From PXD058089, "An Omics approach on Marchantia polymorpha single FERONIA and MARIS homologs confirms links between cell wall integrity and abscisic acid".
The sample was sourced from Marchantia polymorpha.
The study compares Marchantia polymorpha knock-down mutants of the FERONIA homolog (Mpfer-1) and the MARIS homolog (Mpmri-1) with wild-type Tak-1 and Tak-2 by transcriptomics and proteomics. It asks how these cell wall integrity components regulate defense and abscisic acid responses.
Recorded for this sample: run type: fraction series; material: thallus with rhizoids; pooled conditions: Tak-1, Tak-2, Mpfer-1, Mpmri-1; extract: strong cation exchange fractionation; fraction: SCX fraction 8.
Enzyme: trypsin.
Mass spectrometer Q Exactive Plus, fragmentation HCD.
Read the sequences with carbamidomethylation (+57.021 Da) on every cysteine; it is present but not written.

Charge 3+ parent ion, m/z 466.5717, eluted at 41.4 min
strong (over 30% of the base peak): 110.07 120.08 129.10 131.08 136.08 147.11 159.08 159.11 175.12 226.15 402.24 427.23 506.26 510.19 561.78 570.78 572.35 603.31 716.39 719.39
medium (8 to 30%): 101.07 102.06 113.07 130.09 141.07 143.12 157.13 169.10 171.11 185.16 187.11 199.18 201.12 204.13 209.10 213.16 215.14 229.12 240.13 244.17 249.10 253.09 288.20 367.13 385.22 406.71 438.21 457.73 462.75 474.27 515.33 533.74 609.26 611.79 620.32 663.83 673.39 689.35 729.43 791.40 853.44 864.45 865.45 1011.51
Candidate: ASVESAHLEEAVR - 99%
Modified residues: none; Formula: C58H96N18O22; Mass error: -1.0 ppm; Explained intensity: 39%; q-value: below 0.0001; Residues the ladder does not order: E10-V12
Peak identities: 102.06 -> imm. E, 110.07 -> imm. H, 131.08 -> a_2, 141.07 -> b_2-H2O, 159.08 -> b_2, 175.12 -> y_1, 240.13 -> b_3-H2O, 427.23 -> y_7(2+), 462.75 -> y_8(2+), 474.27 -> y_4, 506.26 -> y_9(2+), 561.78 -> y_10-H2O(2+), 570.78 -> y_10(2+), 603.31 -> y_5, 620.32 -> y_11(2+), 663.83 -> y_12(2+), 716.39 -> y_6, 853.44 -> y_7, 1011.51 -> y_9